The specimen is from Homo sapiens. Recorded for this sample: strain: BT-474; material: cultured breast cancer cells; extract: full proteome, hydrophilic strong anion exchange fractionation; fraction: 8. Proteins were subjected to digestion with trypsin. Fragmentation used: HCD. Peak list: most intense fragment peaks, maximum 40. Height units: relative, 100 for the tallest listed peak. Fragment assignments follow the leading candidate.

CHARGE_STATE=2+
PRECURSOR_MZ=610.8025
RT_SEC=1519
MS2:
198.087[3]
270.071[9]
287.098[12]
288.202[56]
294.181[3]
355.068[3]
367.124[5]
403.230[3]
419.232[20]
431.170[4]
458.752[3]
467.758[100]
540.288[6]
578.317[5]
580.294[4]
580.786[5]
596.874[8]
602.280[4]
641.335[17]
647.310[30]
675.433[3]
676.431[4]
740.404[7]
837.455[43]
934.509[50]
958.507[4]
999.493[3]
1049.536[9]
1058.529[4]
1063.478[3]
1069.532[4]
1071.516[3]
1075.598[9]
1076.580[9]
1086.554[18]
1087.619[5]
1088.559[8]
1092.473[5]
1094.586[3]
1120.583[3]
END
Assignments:
  288.202 y2 +LR
  403.230 y3 +D
  540.288 y4 +H
  641.335 y5 +T
  740.404 y6 +V
  837.455 y7 +P
  419.232 y7 2+
  934.509 y8 +P
  467.758 y8 2+
  1049.536 y9 +D
  287.098 b2 +(+43.01)-QD
  458.752 y8-H2O 2+
  270.071 b2-NH3
  367.124 b3-NH3
  294.181 internal-PPV
  647.310 internal-PPVTHD
Sequence: (+43.01)-QDPPVTHDLR
Certainty: 99%
Theoretical neutral mass: 1219.5945 Da; Explained intensity: 75%; Cleavages seen: 8 of 9; From protein: DnaJ homolog subfamily B member 1 (DNAJB1, P25685); Residues: 160-169; Species: Homo sapiens; Measured neutral mass: 1219.590 Da; Residues whose order the peaks leave open: L9-R10